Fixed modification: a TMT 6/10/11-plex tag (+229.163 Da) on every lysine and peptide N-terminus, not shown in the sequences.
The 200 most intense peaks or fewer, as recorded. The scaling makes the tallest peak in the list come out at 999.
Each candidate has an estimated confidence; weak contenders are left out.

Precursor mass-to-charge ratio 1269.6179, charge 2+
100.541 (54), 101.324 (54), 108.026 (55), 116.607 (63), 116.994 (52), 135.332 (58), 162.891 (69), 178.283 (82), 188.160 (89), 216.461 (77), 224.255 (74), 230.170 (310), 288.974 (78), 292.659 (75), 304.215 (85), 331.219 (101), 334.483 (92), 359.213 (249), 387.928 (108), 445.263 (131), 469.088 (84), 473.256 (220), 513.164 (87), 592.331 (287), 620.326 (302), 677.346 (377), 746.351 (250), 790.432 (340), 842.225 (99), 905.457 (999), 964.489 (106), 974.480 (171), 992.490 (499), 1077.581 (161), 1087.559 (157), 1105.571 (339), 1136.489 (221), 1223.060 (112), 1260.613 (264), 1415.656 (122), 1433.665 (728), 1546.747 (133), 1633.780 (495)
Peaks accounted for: 746.35 is y7+; 1136.49 is y11+; 1433.67 is y14+; 1546.75 is y15+; 1633.78 is y16+; 359.21 is b1+; 473.26 is b2+; 620.33 is b3+; 677.35 is b4+; 790.43 is b5+; 905.46 is b6+; 992.49 is b7+; 1105.57 is b8+; 1415.66 is y14-H2O+; 974.48 is b7-H2O+; 1087.56 is b8-H2O+; 331.22 is a1+; 445.26 is a2+; 592.33 is a3+; 964.49 is a7+; 1077.58 is a8+; 1260.61 is parent-H2O++; 230.17 is intact tag
Best hit: ENFGIDSLPSISSSEGNSQQGR - 90%
Molecular formula: C102[13C]4H169N30[15N]O41
Monoisotopic mass: 2537.2197 Da
Mass error: +0.6 ppm
Source protein: InaD-like protein (PATJ, E2QYC9)
Protein positions: 949-970
Protein's organism: Canis lupus
Observed mass: 2537.221 Da
Stretches of unproven order: P9-I11, S12-E15, G16-R22

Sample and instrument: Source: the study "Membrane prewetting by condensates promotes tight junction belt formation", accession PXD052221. Species sampled: Canis lupus familiaris. Time-resolved APEX2 proximity proteomics of ZO-1 in MDCK-II cells after a calcium switch, to follow how tight junction composition changes during belt assembly. Samples are compared with the calcium-depleted state (time zero) using TMT10plex labelling. APEX2 biotin-phenol labelling, SP3 digestion with trypsin, TMT10plex labelling, high-pH fractionation into 6 fractions, nanoLC on Orbitrap Fusion Lumos, data-dependent acquisition. Sample conditions: strain: MDCK-II. The peptides come from proteins digested with trypsin. The mass spectrometer was Orbitrap Fusion Lumos.